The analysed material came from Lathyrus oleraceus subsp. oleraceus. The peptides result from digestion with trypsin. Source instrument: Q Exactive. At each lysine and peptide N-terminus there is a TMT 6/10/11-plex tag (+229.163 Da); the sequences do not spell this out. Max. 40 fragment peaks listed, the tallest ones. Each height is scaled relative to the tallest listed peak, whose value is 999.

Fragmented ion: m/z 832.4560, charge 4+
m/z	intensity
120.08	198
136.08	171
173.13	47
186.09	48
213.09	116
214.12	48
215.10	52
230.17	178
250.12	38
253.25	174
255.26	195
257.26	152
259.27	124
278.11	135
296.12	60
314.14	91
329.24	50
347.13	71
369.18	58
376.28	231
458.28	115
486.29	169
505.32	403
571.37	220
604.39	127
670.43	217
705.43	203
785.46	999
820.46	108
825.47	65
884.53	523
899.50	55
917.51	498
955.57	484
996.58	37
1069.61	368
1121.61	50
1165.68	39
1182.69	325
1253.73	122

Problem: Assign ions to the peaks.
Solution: y_1 at 376.28 | y_2 at 505.32 | y_3 at 604.39 | y_4 at 705.43 | y_5 at 820.46 | y_6 at 917.51 | y_8 at 1121.61 | b_1 at 329.24 | b_2 at 458.28 | b_3 at 571.37 | b_4 at 670.43 | b_5 at 785.46 | b_6 at 884.53 | b_7 at 955.57 | b_8 at 1069.61 | b_9 at 1182.69 | b_10 at 1253.73 | y_6-H2O at 899.50 | b_9-NH3 at 1165.68 | int AN at 186.09 | int PD at 213.09 | int VGG at 214.12 | int VD at 215.10 | int YN-CO at 250.12 | int YN at 278.11 | int PDT-H2O at 296.12 | int PDT at 314.14 | immonium F at 120.08 | immonium Y at 136.08 | whole tag at 230.17

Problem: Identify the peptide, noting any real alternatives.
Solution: VELVDVANLAYNYSIVGGVGFPDTVEK - 0.99

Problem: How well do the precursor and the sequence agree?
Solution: The expected m/z is 832.4536, making the error +2.9 ppm.